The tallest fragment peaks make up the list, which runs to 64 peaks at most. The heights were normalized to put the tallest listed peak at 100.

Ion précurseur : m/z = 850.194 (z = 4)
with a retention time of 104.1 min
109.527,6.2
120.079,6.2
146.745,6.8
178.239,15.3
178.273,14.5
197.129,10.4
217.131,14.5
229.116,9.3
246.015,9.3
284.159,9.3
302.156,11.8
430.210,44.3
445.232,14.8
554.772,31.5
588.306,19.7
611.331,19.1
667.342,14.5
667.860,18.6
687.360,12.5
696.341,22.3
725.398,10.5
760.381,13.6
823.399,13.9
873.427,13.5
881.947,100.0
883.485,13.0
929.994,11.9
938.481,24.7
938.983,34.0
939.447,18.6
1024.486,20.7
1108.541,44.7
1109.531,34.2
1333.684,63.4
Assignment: SASQHAGLAGLDISTLLPFGQPVIVNDHNPNSK (prob. 90%)
Formula: C149H237N43O48
Share of listed intensity explained: 69%
Bonds covered: 8 of 32
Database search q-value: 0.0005
Measured neutral mass: 3396.747 Da
Residues whose order the peaks leave open: S1-A9, G10-D12, I13-L16, P18-Q21, P22-I24, V25-D27, H28-N29, P30-K33
Ions assigned: y16^2 881.947, y12 1333.684, b12 1108.541, int(PFGQ) 430.210, y17^2 M+1 938.983, b12^2 554.772, y17^2 938.481, y6 696.341, y9 1024.486, y16^3 588.306, y4 445.232, y12^2 667.342, b9 823.399, y16-17^2 873.427, y17-17^2 929.994, int(PV) 197.129, int(LD) 229.116, immonium F 120.079

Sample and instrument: The sample: organism: Saccharomyces cerevisiae. Protease used: trypsin. Note that fragmentation was by HCD.